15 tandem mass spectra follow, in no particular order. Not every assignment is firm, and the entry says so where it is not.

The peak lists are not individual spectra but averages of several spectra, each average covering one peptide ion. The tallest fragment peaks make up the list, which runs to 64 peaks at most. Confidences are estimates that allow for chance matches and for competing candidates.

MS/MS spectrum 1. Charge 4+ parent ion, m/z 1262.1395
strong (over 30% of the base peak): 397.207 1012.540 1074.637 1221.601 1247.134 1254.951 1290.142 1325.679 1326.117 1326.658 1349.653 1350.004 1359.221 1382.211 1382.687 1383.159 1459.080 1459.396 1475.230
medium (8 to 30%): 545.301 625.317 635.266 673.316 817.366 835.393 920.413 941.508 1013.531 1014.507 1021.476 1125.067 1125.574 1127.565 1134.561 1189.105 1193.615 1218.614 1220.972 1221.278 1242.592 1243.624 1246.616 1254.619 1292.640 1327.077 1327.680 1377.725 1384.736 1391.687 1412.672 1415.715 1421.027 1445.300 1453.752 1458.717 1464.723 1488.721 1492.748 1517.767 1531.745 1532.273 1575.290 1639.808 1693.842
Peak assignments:
ion	m/z
y9	920.413
y13	1412.672
y16 +PLA	1693.842
y26^2	1391.687
y28^2 +GH	1488.721
y36^3	1254.619
y39^3 +ATL	1349.653
y40^3 +V	1382.687
b6	673.316
b28^2	1458.717
y19-NH3^2	1021.476
y26-NH3^2	1383.159
b26-H2O^2	1327.680
b27-NH3^2	1384.736
int(PEAV)	397.207
y36^3 iso1	1254.951
y39^3 iso1	1350.004
Top candidate: FEPEAVINVATLTGAC[Carbamidomethyl]VIALGHHITGLMANHNPLAHELIAASEQSGDR (confidence 0.60)

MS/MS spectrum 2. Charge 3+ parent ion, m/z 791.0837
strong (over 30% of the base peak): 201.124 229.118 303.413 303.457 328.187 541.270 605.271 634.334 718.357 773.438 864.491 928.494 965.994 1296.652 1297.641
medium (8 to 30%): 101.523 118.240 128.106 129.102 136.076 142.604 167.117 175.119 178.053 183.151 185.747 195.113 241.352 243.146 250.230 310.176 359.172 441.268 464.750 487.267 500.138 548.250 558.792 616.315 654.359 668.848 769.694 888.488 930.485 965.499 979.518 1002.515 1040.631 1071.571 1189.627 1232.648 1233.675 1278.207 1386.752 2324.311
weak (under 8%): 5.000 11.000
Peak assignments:
ion	m/z
y1 +R	175.119
y4 +PEM[Oxidation]	548.250
y5 +G	605.271
y6 +L	718.357
y12	1296.652
y17^2	965.994
b2 +EV	229.118
b3 +V	328.187
b4 +L	441.268
b8	928.494
b8^2	464.750
y5-CH4SO	541.270
y6-CH4SO	654.359
y8-CH4SO	864.491
y9-CH4SO	979.518
y12-CH4SO	1232.648
b3-H2O	310.176
a2	201.124
y12 iso1	1297.641
Top candidate: EVVLPFN[Deamidated]KFPGVDPLLGPEM[Oxidation]R (confidence 0.90)
Intensity explained: 51%
Backbone bonds with an ion: 9 of 20

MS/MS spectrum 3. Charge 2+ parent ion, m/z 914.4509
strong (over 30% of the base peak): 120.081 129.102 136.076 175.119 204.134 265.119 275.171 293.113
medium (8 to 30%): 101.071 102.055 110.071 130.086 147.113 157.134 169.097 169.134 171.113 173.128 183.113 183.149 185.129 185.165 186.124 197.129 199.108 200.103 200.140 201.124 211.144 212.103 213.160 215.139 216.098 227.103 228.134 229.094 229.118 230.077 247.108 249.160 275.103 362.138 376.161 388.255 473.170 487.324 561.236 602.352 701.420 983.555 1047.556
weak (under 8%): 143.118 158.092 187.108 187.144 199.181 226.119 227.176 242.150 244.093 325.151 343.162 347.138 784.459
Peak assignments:
ion	m/z
y1 +K	147.113
y2 +G	204.134
y3 +A	275.171
y4 +L	388.255
y5 +V	487.324
y6 +D	602.352
y7 +V	701.420
y10 +AQM[Oxidation]	1047.556
b2 +EY	293.113
y1-H2O	129.102
y1-NH3	130.086
y2-H2O	186.124
y2-NH3	187.108
y8-CH4SO	784.459
y10-CH4SO	983.555
b2-H2O	275.103
a1	102.055
a2	265.119
int(LA-CO)	157.134
int(LA)	185.129
int(VL-CO)	185.165
int(AQ)	200.103
int(IN-CO)	200.140
int(VL)	213.160
int(IN)	228.134
int(NN)	229.094
int(LAG)	242.150
int(M[Oxidation]V)	247.108
int(AQM[Oxidation])	347.138
int(M[Oxidation]VD)	362.138
int(NNF)	376.161
Imm-Q	101.071
Imm-F	120.081
Imm-Y	136.076
Top candidate: EYINNFAQM[Oxidation]VDVLAGK (confidence 0.99)
Intensity explained: 66%
Backbone bonds with an ion: 9 of 15

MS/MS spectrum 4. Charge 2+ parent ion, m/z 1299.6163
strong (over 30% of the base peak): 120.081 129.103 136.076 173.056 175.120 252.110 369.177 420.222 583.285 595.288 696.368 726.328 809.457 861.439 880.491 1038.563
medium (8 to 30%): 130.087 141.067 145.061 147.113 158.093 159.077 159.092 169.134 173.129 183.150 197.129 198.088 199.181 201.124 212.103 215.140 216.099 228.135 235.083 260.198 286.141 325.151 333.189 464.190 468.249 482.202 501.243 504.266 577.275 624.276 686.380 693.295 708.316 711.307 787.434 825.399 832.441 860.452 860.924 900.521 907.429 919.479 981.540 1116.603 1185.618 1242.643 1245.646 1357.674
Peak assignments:
ion	m/z
y1 +R	175.120
y3 +GT	333.189
y4 +S	420.222
y5 +Y	583.285
y6 +L	696.368
y7 +L	809.457
y8 +A	880.491
y9 +T	981.540
y10 +G	1038.563
y11 +F	1185.618
y12 +G	1242.643
b4	482.202
b5 +L	595.288
y1-NH3	158.093
b4-H2O	464.190
b5-H2O	577.275
int(GT-H2O)	141.067
int(SG)	145.061
int(GT)	159.077
int(GGT-H2O)	198.088
int(GGT)	216.099
int(NL)	228.135
int(HN)	252.110
Imm-F	120.081
Imm-Y	136.076
Top candidate: ETHNLM[Oxidation]VGGTADNGFGTALLYSGTR (confidence 0.99)
Intensity explained: 50%
Backbone bonds with an ion: 13 of 24

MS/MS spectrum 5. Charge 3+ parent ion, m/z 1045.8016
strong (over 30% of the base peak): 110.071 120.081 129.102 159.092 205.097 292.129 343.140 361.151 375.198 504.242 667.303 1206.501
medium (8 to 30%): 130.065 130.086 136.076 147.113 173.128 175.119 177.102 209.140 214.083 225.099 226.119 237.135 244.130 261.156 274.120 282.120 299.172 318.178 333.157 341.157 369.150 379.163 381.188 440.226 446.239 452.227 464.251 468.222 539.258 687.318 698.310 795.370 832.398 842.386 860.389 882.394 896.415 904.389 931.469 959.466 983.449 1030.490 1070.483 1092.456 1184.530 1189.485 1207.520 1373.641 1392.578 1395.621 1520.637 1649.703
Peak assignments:
ion	m/z
y1 +K	147.113
y2 +N	261.156
y3 +G	318.178
y4 +G	375.198
y5 +E	504.242
y6 +Y	667.303
y7 +Q	795.370
y8 +T	896.415
y9 +S	983.449
y10 +S	1070.483
y11 +N	1184.530
b2 +FG	205.097
b3 +S	292.129
b4 +S	379.163
b9	860.389
b10 +V	959.466
b11 +A	1030.490
b14 +ID[Cation:Na]D	1395.621
b14^2	698.310
y1-H2O	129.102
y1-NH3	130.086
y2-NH3	244.130
b3-H2O	274.120
b4-H2O	361.151
b9-H2O	842.386
a2	177.102
a9	832.398
a10	931.469
int(HV-CO)	209.140
int(SH)	225.099
int(HV)	237.135
int(GSH)	282.120
int(SGSH)	369.150
int(GSHV)	381.188
Imm-H	110.071
Imm-F	120.081
Imm-Y	136.076
Imm-W	159.092
Top candidate: FGSSISGSHVAIDDIEGAWNSSTQYEGGNK with a sodium ion in place of a proton (+21.982 Da); the site is not settled (confidence 0.99)

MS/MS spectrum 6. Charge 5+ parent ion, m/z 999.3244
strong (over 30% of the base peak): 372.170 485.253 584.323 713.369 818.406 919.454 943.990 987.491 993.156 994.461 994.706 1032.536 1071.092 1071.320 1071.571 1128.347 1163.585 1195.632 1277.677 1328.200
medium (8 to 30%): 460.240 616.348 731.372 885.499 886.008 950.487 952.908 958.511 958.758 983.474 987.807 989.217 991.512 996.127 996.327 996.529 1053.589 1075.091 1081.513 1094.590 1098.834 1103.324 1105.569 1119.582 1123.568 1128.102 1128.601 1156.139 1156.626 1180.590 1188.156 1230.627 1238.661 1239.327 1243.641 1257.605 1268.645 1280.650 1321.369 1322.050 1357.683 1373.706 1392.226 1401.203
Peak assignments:
ion	m/z
y5	616.348
y6 +D	731.372
y7 +S	818.406
y8 +T	919.454
y8^2	460.240
y9 +L	1032.536
y10 +M	1163.585
y21^2	1123.568
y25^2	1328.200
y26^2 +K	1392.226
y33^3	1195.632
b3 +FSH	372.170
b4 +L	485.253
b5 +V	584.323
b6 +E	713.369
b10	1094.590
b11 +W	1280.650
b17^2	991.512
b19^2 +EV	1105.569
Top candidate: FSHLVEPGLNWKPTFIDEVKPVNVEAVRELAASGVMLTSDENVVR (confidence 0.90)
Intensity explained: 40%
Backbone bonds with an ion: 17 of 44

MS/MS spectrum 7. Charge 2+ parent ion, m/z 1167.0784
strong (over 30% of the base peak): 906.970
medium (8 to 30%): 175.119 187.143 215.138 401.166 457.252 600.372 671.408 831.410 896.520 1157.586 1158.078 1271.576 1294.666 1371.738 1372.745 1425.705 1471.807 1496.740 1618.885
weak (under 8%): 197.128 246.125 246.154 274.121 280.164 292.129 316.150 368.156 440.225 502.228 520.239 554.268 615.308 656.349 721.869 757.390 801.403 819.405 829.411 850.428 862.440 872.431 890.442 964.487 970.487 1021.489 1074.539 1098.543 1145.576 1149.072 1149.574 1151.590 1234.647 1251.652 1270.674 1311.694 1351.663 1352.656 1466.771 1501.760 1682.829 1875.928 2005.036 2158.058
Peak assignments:
ion	m/z
y1 +R	175.119
y2 +A	246.154
y4 +PN	457.252
y7 +PYN	831.410
b3 +GFS	292.129
b5 +ID	520.239
b7 +LW	819.405
b8 +A	890.442
b9 +M	1021.489
y4-NH3	440.225
y5-NH3	554.268
y8-NH3	970.487
b3-H2O	274.121
b5-H2O	502.228
b6-H2O	615.308
b8-H2O	872.431
a8	862.440
precursor-H2O^2	1158.078
int(SID)	316.150
Top candidate: GFSIDLWAMPVQ[Deamidated]RPYNPNAR (confidence 0.40) / GFSIDLWAMPVQRPYN[Deamidated]PNAR (confidence 0.35) / GFSIDLWAMPVQRPYNPN[Deamidated]AR (confidence 0.10)
Localization is not certain.

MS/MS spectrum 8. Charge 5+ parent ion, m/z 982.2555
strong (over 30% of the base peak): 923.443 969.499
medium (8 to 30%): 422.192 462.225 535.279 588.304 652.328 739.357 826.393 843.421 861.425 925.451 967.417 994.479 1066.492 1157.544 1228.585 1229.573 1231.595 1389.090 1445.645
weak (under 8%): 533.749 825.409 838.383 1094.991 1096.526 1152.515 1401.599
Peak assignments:
ion	m/z
y6	652.328
y7 +S	739.357
y8 +S	826.393
y9 +P	923.443
y9^2	462.225
y10 +A	994.479
y11 +Y	1157.544
y12 +A	1228.585
b3 +FHH	422.192
b4 +I	535.279
b7 +STD	838.383
b8 +E	967.417
b9 +V	1066.492
b9^2	533.749
b10 +Y	1229.573
b12 +GD	1401.599
b19^2	1094.991
b20^2 +N[Deamidated]	1152.515
b24^2	1389.090
b25^2 +L	1445.645
int(PLFTE)	588.304
Top candidate: FHHISTDEVYGDLPHPDEVN[Deamidated]NTEELPLFTETTAYAPSSPYSASK (confidence 0.55) / FHHISTDEVYGDLPHPDEVNN[Deamidated]TEELPLFTETTAYAPSSPYSASK (confidence 0.35)
Localization is not certain.

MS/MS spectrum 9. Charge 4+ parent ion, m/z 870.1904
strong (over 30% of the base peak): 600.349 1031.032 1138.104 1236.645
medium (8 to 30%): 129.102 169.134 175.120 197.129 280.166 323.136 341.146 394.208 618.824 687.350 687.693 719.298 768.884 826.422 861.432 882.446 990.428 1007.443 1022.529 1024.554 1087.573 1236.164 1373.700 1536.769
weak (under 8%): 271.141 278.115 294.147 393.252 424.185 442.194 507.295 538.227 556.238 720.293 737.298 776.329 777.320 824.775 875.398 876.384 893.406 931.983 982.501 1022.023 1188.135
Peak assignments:
ion	m/z
y1 +R	175.120
y6	600.349
y10	1024.554
y12 +PD	1236.645
y12^2	618.824
y13 +H	1373.700
y13^2	687.350
y14 +Y	1536.769
y14^2	768.884
y16^2 +NI	882.446
y17^2 +V	931.983
y18^2 +T	982.501
y19^2 +P	1031.032
y19^3	687.693
y20^2 +L	1087.573
y21^2 +T	1138.104
y23^2 +PV	1236.164
b8	893.406
b9 +N	1007.443
y19-H2O^2	1022.023
y19-NH3^2	1022.529
b3-H2O	341.146
b4-H2O	442.194
b5-H2O	556.238
b6-H2O	719.298
b6-NH3	720.293
b7-H2O	776.329
b7-NH3	777.320
b8-H2O	875.398
b8-NH3	876.384
b9-NH3	990.428
int(PV-CO)	169.134
int(PV)	197.129
int(GVN)	271.141
int(NY)	278.115
Top candidate: ETQTNYGVNPVTLPTVNIYHPDSSIHPGGLTR (confidence 0.90)
Intensity explained: 81%
Backbone bonds with an ion: 14 of 31

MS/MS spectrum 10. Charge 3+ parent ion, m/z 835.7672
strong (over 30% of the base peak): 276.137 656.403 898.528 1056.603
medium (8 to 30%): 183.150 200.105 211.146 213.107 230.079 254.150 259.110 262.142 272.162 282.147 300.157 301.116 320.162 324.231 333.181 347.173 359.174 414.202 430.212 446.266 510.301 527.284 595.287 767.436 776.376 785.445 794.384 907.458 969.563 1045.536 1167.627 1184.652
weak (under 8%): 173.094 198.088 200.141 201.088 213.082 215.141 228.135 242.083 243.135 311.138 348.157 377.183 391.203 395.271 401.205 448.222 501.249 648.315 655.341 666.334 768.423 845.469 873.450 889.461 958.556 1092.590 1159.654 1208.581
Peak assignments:
ion	m/z
y2 +DK	262.142
y3 +A	333.181
y4 +L	446.266
y6 +PI	656.403
y7 +E	785.445
y8 +L	898.528
y9 +A	969.563
y10 +S	1056.603
y11 +Q	1184.652
b2 +FQ	276.137
b3 +T	377.183
b4 +A	448.222
b5 +F	595.287
b6 +A	666.334
b7 +Q	794.384
b8 +L	907.458
b11 +ADN[Deamidated]	1208.581
y7-H2O	767.436
y7-NH3	768.423
y11-NH3	1167.627
b2-NH3	259.110
b3-H2O	359.174
b4-H2O	430.212
b6-H2O	648.315
b7-H2O	776.376
b8-H2O	889.461
int(TA)	173.094
int(PI-CO)	183.150
int(AQ)	200.105
int(PI)	211.146
int(LE-CO)	215.141
int(LE)	243.135
int(SAL-H2O)	254.150
int(SAL)	272.162
int(LAD)	300.157
int(TAF)	320.162
int(PIL)	324.231
int(FAQ)	347.173
int(TAFA)	391.203
int(PILA)	395.271
int(SALE)	401.205
int(PILAD)	510.301
Top candidate: FQTAFAQLADN[Deamidated]LQSALEPILADK (confidence 0.99)
Intensity explained: 79%
Backbone bonds with an ion: 17 of 22

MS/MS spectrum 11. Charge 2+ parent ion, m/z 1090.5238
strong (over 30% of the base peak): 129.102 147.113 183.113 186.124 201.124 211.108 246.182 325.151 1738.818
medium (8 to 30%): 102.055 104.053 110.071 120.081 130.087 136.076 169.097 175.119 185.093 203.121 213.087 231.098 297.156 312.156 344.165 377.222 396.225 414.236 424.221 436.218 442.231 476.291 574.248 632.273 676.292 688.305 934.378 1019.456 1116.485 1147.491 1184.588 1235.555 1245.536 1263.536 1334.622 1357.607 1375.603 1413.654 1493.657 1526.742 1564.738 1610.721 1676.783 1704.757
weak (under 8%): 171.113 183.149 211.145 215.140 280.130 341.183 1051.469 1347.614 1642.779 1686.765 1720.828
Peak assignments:
ion	m/z
y1 +K	147.113
y2 +V	246.182
y3 +M	377.222
y4 +V	476.291
y10	1184.588
y13 +GGD	1413.654
y14 +I	1526.742
y16 +PD	1738.818
b4	442.231
b11	1147.491
b13 +VE	1375.603
b16 +VTE	1704.757
y1-H2O	129.102
y1-NH3	130.087
b2-H2O	211.108
b3-H2O	325.151
b4-H2O	424.221
b16-H2O	1686.765
a1	102.055
a2	201.124
a4	414.236
a13	1347.614
a16	1676.783
int(IG)	171.113
int(PD-CO)	185.093
int(PD)	213.087
int(TE)	231.098
int(VPD)	312.156
Imm-M	104.053
Top candidate: EVNVPDIGGDEVEVTEVMVK, carrying a sodium ion in place of a proton (+21.982 Da) at an undetermined site (confidence 0.99)

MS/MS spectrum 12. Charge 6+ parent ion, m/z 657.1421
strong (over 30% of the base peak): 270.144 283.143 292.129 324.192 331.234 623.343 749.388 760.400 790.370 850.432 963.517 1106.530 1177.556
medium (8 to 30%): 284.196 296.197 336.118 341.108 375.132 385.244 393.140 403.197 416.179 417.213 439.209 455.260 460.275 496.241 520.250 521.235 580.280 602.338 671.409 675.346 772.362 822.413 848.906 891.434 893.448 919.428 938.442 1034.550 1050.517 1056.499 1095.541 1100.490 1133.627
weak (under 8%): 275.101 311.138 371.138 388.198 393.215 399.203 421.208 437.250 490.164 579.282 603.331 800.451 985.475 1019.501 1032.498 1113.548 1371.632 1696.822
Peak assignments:
ion	m/z
y3 +LAK	331.234
y4 +E	460.275
y5 +Y	623.343
y6 +H	760.400
y7 +M	891.434
y8 +Q	1019.501
y9 +S	1106.530
y10 +A	1177.556
y12 +GH	1371.632
y15 +PVE	1696.822
y15^2	848.906
y19^2	1056.499
b3 +E[Glu->pyro-Glu]VI	324.192
b4 +D	439.209
b5 +G	496.241
b11	1113.548
y10-H2O^2	580.280
b4-H2O	421.208
b11-H2O	1095.541
a3	296.197
int(PAT)	270.144
int(DGY)	336.118
int(DGYG)	393.140
int(DN[Deamidated]GK)	416.179
int(PATF)	417.213
int(PVEGH)	520.250
Top candidate: E[Glu->pyro-Glu]VIDGYGKPATFYQM[Oxidation]QDN[Deamidated]GKPVEGHASQMHYELAK (confidence 0.90)
Intensity explained: 38%
Backbone bonds with an ion: 15 of 34

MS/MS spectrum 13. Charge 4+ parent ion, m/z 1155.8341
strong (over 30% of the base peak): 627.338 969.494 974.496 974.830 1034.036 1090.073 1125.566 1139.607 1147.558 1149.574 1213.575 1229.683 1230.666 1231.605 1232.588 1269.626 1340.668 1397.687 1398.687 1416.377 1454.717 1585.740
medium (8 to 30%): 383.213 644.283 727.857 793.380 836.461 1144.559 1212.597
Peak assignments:
ion	m/z
y3 +AHR	383.213
y5 +LM	627.338
y8 +NEV	969.494
y10 +GV	1125.566
y11 +S	1212.597
y12 +G	1269.626
y13 +A	1340.668
y14 +G	1397.687
y15 +G	1454.717
y15^2	727.857
y16 +M	1585.740
y16^2	793.380
b20^2	1090.073
b21^2 +V	1139.607
b27^3	974.830
b23-H2O^2	1230.666
y14 iso1	1398.687
Top candidate: FVKPLDEALILEMAASHEALVTVEEN[Deamidated]AIMGGAGSGVNEVLMAHR (confidence 0.90)
Intensity explained: 63%
Backbone bonds with an ion: 13 of 43

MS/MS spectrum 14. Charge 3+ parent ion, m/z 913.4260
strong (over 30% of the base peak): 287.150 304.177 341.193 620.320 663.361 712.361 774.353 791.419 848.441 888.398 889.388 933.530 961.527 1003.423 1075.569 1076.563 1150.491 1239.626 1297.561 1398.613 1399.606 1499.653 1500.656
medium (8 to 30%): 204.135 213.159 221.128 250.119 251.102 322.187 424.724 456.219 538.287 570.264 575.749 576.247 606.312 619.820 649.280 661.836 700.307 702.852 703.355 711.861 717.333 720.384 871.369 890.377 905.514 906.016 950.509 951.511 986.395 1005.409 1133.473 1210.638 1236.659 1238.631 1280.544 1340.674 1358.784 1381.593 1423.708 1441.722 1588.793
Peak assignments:
ion	m/z
y2 +GK	204.135
y3 +H	341.193
y4 +D	456.219
y5 +N	570.264
y6 +F	717.333
y7 +G	774.353
y8 +N	888.398
y9 +D	1003.423
y10 +F	1150.491
y10^2	575.749
y11 +F	1297.561
y11^2	649.280
y12 +T	1398.613
y13 +T	1499.653
y15^2 +N[Deamidated]Y	889.388
b2 +FR	304.177
b5 +PYV	663.361
b6 +G	720.384
b7 +A	791.419
b8 +G	848.441
b8^2	424.724
b9 +I	961.527
b10 +N[Deamidated]	1076.563
b11 +Y	1239.626
b11^2	620.320
b12 +T	1340.674
b13 +T	1441.722
b14 +F	1588.793
y6-NH3	700.307
y8-NH3	871.369
y9-NH3	986.395
y10-NH3	1133.473
y11-NH3	1280.544
y12-NH3	1381.593
b2-NH3	287.150
b6-NH3	703.355
b12-H2O^2	661.836
b13-H2O	1423.708
b13-H2O^2	712.361
a9	933.530
y10^2 iso1	576.247
y12 iso1	1399.606
y13 iso1	1500.656
Top candidate: FRPYVGAGIN[Deamidated]YTTFFDNGFNDHGK (confidence 0.99)
Intensity explained: 77%
Backbone bonds with an ion: 19 of 23

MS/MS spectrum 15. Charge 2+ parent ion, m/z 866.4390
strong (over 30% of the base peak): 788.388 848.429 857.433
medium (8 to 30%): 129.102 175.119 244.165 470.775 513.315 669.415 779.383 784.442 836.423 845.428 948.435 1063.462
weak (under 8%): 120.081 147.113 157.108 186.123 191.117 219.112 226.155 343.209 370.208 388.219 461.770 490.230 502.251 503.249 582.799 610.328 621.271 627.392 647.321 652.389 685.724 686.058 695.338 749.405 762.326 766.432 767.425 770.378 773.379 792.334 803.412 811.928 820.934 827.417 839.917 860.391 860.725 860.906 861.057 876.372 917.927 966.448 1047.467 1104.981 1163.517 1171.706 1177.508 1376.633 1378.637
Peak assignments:
ion	m/z
y1 +R	175.119
y3 +PA	343.209
y6 +GLR	669.415
y7 +N[Deamidated]	784.442
y8^2 +R	470.775
b2 +FA	219.112
b7	792.334
b8 +R	948.435
b9 +N[Deamidated]	1063.462
b12^2 +GLR	695.338
b14^2 +PA	779.383
y1-H2O	157.108
y6-NH3	652.389
b14-H2O^2	770.378
a2	191.117
precursor-H2O^2	857.433
Imm-F	120.081
Top candidate: FAAC[Carbamidomethyl]NLDRN[Deamidated]GLRPAR (confidence 0.90)
Intensity explained: 44%
Backbone bonds with an ion: 6 of 14

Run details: The analysed material came from Escherichia coli. Note that fragmentation was by HCD.